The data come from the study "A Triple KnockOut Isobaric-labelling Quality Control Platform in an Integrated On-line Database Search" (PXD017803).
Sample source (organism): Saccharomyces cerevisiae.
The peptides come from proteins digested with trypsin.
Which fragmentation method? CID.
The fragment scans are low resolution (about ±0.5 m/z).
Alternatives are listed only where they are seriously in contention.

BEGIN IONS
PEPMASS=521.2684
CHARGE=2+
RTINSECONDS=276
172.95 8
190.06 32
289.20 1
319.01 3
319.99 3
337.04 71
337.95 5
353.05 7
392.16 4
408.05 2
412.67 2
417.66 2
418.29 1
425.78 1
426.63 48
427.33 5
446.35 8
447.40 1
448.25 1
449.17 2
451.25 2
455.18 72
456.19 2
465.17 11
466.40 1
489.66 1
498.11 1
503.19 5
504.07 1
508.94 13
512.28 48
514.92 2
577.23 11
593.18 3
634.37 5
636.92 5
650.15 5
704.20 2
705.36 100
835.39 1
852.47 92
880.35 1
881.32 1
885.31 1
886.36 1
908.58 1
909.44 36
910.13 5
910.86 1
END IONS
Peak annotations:
mz,ion
190.06,y2
337.04,y3
408.05,y4
465.17,y5
593.18,y6
650.15,y7
392.16,b1
449.17,b2
577.23,b3
634.37,b4
705.36,b5
852.47,b6
909.44,b7
172.95,y2-NH3
319.01,y3-H2O
319.99,y3-NH3
512.28,prec-H2O²⁺
Peptide candidates: {"[iTRAQ8plex]-SGQGAFGN": "99%"}
Calculated mass: 1040.5194 Da | Precursor error: +2.8 ppm | Measured neutral mass: 1040.522 Da | Stretches of unproven order: none